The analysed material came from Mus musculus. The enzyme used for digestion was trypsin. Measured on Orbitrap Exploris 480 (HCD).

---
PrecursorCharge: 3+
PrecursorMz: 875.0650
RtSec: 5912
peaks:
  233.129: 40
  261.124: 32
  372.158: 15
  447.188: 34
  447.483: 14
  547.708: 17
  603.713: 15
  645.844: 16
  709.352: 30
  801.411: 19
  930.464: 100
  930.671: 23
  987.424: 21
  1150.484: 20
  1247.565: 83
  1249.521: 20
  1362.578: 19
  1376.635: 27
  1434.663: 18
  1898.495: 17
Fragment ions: y5+ (709.352), y7+ +YD (987.424), y8+ +Y (1150.484), y9+ +P (1247.565), y10+ +D (1362.578), b7+ (801.411), b8+ +E (930.464), b12+ (1376.635), internal-PY-CO (233.129), internal-PY (261.124), internal-PYAD (447.188)
Best match: DVRDTTLEPYADPYYDYEIER (90%)
Modified residues: none
Molecular formula: C117H167N27O42
Monoisotopic mass: 2622.1762 Da
Mass error: -1.2 ppm
Share of listed intensity explained: 74%
Bond coverage: 7 of 20
Source protein: Zinc finger CCCH domain-containing protein 18 (Zc3h18, Q0P678)
Location: 354-374
Taxon: Mus musculus